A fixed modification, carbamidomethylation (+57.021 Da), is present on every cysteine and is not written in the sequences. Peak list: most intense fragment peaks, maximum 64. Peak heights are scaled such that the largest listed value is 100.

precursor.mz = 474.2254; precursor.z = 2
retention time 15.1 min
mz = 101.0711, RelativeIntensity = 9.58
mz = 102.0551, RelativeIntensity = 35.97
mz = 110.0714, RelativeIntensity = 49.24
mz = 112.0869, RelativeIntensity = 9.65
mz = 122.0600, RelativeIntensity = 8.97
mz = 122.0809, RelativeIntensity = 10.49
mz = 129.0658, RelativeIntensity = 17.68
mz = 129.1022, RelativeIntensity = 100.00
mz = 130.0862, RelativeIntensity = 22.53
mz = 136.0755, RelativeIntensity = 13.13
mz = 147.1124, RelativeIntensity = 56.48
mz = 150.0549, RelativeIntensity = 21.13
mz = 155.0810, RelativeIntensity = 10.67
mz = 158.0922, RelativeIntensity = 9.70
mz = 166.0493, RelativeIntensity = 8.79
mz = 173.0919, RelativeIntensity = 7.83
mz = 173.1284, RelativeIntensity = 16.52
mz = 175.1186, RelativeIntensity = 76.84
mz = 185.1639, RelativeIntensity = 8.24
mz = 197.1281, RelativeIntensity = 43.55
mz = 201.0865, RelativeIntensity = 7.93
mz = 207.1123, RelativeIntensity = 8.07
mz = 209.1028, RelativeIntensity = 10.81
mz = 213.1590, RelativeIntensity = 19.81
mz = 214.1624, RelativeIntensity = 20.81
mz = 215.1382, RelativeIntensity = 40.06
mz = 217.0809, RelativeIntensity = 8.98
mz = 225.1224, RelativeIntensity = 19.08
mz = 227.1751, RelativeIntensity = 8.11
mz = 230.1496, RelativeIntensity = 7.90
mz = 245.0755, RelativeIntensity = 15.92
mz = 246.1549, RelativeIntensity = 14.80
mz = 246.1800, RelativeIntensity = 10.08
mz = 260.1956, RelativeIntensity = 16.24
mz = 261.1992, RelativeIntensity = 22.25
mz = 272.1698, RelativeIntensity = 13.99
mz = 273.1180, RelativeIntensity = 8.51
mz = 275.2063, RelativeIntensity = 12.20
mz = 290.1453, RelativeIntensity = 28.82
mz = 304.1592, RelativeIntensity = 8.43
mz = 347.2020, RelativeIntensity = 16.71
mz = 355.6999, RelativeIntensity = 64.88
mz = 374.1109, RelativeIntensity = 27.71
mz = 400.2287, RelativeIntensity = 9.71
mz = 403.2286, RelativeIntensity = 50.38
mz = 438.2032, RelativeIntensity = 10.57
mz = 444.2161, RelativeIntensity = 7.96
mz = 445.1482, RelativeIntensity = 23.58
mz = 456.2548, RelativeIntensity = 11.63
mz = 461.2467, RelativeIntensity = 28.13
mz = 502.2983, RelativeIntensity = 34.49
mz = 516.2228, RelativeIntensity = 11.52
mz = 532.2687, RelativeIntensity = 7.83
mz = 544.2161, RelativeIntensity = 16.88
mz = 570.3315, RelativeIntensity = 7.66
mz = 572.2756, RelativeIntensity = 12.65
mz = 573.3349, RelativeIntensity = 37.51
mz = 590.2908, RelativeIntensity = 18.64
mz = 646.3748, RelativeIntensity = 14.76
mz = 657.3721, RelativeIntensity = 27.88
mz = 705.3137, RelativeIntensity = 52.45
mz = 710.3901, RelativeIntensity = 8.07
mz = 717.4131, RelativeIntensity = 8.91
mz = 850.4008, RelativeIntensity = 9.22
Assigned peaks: 175.12 -> y1 | 246.15 -> y2 | 347.20 -> y3 | 461.25 -> y4 | 590.29 -> y5 | 705.31 -> y6 | 158.09 -> y1-NH3 | 444.22 -> y4-NH3 | 572.28 -> y5-H2O | 225.12 -> b2-H2O | 102.06 -> a1 | 215.14 -> a2 | 112.09 -> Imm-R-NH3
Rank 1: ELDENTAR
Match confidence: confident
Elemental formula: C37H62N12O17
Precursor mass error: +0.7 ppm
Cleavages seen: 6 of 7
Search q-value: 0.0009
Neutral mass: 946.436 Da

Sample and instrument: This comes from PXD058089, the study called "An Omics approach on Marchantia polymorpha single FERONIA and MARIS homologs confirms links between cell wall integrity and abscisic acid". Sample from Marchantia polymorpha. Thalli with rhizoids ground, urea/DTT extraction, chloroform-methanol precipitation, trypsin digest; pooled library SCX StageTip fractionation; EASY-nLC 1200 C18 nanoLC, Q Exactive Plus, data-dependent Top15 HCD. Experimental condition: run type: fraction series; material: thallus with rhizoids; pooled conditions: Tak-1, Tak-2, Mpfer-1, Mpmri-1; extract: strong cation exchange fractionation; fraction: SCX fraction 6. Protein cleavage by trypsin. For these measurements the instrument was Q Exactive Plus and fragmentation was done by HCD.